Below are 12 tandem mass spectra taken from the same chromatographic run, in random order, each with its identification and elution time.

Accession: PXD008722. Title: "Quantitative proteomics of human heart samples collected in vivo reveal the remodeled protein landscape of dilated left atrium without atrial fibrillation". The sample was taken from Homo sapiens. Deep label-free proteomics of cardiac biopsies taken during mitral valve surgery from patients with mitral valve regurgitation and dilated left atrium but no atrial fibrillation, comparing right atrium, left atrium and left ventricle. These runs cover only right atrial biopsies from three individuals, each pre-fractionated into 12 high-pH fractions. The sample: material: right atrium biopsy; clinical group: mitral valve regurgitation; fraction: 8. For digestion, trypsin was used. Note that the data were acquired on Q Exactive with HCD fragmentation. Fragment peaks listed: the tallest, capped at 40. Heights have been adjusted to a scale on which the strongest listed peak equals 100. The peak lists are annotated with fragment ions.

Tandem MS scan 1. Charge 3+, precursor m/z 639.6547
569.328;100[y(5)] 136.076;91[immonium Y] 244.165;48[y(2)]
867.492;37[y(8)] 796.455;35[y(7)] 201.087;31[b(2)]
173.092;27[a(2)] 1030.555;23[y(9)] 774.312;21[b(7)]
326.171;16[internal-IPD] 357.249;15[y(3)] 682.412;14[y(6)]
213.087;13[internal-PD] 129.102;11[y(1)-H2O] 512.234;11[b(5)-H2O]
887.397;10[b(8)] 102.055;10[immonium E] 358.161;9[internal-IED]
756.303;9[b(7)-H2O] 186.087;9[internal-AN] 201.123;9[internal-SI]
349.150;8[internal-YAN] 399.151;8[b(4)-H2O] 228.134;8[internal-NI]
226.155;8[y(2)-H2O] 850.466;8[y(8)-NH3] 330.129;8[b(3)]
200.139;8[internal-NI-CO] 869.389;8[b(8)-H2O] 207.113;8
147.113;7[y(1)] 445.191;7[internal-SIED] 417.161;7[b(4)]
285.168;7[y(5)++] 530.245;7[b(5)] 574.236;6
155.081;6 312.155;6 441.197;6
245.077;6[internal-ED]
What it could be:
  AEESIEDIYANIPDLPK (confidence 0.99)
Eluted at 54.3 min

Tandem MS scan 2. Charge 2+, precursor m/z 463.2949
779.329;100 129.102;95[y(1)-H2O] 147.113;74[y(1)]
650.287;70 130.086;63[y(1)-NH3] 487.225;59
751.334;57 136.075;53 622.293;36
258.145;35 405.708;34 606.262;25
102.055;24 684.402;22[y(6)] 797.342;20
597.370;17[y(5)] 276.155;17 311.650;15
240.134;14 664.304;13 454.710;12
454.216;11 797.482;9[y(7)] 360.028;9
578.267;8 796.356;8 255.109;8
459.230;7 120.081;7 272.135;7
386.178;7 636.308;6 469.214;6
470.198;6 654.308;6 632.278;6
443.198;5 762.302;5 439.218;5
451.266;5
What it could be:
  KLSPPQKK (confidence 0.99)
Eluted at 5.1 min

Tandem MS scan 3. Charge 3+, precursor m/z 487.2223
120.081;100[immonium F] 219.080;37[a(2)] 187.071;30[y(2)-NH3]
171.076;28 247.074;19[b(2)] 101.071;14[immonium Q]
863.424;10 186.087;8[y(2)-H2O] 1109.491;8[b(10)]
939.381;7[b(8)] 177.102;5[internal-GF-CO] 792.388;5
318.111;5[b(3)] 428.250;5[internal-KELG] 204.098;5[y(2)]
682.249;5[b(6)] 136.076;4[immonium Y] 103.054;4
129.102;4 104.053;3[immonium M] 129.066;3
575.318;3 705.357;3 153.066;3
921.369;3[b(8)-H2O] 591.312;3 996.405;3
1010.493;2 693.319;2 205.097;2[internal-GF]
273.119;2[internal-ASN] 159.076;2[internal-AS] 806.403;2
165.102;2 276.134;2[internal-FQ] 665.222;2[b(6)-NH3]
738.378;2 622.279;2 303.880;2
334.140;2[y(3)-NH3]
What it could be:
  DMASNYKELGFQG (confidence 0.99)
Eluted at 42.2 min

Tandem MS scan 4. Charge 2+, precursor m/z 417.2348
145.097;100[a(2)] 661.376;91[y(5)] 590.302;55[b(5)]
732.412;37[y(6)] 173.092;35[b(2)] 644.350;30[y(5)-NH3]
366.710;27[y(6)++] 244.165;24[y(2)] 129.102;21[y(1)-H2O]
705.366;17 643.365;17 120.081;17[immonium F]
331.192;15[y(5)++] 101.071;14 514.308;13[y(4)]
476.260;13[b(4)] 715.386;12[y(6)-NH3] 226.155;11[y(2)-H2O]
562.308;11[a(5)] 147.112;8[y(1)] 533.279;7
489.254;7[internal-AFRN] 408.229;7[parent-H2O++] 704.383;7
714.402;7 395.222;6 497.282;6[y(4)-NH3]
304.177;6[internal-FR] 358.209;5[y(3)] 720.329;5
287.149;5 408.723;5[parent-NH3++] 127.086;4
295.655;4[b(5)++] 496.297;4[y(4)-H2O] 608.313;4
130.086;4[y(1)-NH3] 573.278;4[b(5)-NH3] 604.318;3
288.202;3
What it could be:
  TAFRNPK (confidence 0.99)
Eluted at 6.2 min

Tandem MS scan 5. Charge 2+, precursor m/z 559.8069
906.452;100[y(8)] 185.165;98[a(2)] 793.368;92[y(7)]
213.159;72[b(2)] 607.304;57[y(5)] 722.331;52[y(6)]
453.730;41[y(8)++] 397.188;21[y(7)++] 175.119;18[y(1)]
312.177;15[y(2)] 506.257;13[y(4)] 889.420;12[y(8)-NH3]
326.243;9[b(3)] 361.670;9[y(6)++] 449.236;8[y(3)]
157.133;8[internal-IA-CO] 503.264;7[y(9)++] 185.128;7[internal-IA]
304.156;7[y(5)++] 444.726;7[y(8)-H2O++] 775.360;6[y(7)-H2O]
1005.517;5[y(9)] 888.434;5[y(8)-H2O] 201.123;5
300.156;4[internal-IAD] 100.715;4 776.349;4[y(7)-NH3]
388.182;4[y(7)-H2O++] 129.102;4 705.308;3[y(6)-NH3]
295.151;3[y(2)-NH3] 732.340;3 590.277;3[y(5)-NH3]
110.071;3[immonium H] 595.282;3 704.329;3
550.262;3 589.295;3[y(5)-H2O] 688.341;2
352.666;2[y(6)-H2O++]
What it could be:
  LVIADTGHHR (confidence 0.99)
Eluted at 10.2 min

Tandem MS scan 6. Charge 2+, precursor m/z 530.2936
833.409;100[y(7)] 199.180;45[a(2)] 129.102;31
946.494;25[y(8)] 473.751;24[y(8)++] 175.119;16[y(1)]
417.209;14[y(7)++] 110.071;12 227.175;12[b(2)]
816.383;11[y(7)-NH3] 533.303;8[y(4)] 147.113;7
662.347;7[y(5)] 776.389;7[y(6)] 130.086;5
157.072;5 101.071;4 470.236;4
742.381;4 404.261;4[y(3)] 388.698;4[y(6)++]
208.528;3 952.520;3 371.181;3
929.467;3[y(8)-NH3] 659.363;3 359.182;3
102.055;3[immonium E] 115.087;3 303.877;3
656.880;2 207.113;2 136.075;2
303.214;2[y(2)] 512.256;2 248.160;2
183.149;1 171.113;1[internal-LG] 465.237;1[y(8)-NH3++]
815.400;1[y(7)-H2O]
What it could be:
  ILGNEETKR (confidence 0.99)
Eluted at 8.7 min

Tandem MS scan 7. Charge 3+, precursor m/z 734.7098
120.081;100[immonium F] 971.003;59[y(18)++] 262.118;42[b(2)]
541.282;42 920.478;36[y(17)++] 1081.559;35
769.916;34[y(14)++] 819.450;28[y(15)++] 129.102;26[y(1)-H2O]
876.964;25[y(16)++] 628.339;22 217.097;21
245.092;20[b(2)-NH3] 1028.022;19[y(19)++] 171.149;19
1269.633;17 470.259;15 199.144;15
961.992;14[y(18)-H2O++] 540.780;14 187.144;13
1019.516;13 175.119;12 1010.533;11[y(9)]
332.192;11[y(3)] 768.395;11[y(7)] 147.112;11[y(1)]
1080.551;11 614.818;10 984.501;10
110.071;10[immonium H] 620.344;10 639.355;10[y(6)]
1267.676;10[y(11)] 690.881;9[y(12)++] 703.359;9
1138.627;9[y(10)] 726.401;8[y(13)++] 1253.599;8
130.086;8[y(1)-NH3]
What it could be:
  FNTSDVSAIEKNKEGLHNAK (confidence 0.99)
Eluted at 24.2 min

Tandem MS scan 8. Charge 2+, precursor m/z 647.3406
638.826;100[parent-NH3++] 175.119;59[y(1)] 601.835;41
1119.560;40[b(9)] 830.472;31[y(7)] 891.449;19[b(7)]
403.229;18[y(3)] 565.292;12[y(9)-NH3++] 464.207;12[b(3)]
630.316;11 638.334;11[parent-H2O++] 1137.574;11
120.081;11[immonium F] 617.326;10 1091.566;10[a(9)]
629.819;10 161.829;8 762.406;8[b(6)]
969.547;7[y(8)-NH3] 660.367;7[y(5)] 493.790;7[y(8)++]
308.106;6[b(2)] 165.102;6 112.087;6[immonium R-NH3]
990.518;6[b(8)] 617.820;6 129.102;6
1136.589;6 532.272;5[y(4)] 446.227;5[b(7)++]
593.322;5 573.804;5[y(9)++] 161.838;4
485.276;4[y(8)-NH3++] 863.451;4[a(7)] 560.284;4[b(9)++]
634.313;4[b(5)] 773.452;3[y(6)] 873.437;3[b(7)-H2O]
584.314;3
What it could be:
  FC[+57.0215]RGLKEVER (confidence 0.99)
Eluted at 11.6 min

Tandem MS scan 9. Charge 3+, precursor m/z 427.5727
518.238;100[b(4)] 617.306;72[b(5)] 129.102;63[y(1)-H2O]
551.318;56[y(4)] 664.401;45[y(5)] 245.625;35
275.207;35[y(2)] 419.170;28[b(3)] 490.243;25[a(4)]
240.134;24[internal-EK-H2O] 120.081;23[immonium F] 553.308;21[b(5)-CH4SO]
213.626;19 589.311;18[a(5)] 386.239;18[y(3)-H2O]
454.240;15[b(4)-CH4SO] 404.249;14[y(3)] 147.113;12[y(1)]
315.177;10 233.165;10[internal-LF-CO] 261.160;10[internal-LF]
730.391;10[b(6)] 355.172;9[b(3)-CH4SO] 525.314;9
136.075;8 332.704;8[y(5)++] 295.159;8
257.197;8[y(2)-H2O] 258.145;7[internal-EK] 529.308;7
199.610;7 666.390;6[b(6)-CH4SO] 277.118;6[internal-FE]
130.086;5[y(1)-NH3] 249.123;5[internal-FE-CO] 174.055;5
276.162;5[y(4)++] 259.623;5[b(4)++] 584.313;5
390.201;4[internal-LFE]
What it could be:
  M[+15.9949]RDVVLFEKK (confidence 0.99)
Eluted at 17.2 min

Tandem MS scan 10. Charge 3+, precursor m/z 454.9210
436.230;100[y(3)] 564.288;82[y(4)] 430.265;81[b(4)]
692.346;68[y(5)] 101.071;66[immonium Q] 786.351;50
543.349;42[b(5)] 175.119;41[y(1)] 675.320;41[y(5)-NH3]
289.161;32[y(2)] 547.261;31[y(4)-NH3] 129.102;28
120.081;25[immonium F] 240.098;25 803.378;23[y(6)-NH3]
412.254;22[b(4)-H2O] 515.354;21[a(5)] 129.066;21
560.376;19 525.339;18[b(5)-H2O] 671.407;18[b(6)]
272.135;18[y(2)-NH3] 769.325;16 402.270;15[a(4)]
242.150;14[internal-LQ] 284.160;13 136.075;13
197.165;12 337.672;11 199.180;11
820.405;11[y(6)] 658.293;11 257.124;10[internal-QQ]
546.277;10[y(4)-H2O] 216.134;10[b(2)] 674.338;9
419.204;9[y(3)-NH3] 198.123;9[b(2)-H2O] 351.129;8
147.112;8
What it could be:
  KSTILQQQFNR (confidence 0.99)
Eluted at 20.6 min

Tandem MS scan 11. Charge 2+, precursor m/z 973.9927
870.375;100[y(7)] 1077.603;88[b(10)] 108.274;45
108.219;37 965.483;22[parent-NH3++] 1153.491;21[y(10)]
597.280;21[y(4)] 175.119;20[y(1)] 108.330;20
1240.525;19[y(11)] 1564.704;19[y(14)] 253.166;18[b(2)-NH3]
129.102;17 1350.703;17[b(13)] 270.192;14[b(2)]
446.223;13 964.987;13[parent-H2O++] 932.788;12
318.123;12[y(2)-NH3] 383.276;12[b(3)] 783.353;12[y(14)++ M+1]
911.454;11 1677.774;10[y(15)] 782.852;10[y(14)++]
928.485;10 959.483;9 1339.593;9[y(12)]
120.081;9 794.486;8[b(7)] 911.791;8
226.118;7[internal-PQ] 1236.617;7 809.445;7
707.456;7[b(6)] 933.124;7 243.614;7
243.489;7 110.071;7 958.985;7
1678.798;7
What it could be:
  LRLPQVSPADSGEYVC[+57.0215]R (confidence 0.99)
Eluted at 39.1 min

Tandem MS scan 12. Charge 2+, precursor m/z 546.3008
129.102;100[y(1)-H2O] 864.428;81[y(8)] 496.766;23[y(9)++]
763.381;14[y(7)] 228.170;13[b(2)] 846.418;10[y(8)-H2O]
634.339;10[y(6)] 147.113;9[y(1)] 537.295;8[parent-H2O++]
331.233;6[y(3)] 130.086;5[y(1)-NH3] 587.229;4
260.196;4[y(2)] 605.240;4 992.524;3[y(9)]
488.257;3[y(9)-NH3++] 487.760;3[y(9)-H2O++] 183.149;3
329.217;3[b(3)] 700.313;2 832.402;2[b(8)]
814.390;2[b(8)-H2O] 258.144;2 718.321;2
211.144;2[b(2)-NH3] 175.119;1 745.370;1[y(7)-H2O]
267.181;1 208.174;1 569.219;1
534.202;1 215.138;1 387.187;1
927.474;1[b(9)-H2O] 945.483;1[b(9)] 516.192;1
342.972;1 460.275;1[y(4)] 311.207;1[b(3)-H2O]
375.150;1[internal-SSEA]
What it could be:
  VKTESSEALK (confidence 0.99)
Eluted at 7.0 min